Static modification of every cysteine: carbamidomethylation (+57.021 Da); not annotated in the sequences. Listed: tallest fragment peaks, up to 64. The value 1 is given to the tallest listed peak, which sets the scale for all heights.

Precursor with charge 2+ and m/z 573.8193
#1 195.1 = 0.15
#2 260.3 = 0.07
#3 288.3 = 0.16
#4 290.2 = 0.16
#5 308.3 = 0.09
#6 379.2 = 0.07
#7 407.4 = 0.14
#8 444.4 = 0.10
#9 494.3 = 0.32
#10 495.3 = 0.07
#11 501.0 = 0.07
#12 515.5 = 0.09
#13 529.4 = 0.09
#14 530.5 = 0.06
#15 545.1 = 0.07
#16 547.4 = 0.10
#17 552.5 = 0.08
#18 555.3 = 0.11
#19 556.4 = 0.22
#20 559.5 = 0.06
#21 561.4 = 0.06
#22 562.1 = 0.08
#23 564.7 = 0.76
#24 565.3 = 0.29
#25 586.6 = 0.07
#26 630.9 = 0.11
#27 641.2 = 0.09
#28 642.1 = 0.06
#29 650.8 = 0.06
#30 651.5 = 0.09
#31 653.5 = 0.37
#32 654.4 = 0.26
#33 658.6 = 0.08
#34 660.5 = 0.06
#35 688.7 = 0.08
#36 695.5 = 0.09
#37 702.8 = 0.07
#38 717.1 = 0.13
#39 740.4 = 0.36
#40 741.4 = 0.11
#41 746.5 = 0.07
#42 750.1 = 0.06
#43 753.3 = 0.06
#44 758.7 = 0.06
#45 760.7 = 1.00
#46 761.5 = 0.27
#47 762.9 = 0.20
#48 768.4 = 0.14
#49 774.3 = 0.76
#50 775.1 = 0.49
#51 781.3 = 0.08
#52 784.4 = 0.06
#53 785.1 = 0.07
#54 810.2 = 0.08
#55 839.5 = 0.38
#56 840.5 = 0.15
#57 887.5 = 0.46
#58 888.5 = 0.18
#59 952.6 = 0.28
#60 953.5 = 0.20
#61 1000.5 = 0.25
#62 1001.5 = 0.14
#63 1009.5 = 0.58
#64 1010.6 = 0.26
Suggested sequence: HGLADFVFIK [confident]
Modifications: none; Chemical formula: C56H83N13O13; Calculated mass: 1145.6233 Da; Matched intensity: 50%; Measured neutral mass: 1145.624 Da
Matched peaks: 260.3 y2+, 407.4 y3+, 653.5 y5+, 768.4 y6+, 839.5 y7+, 952.6 y8+, 1009.5 y9+, 195.1 b2+, 308.3 b3+, 379.2 b4+, 494.3 b5+, 641.2 b6+, 740.4 b7+, 887.5 b8+, 444.4 b8++, 1000.5 b9+, 290.2 b3-H2O+, 564.7 parent-H2O++, 495.3 b5+ iso1, 741.4 b7+ iso1, 840.5 y7+ iso1, 888.5 b8+ iso1, 953.5 y8+ iso1, 1001.5 b9+ iso1, 1010.6 y9+ iso1

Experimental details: Taxon: Magallana gigas. The protein sample was treated with trypsin for digestion. Expect fragment mass errors of up to 0.5 m/z.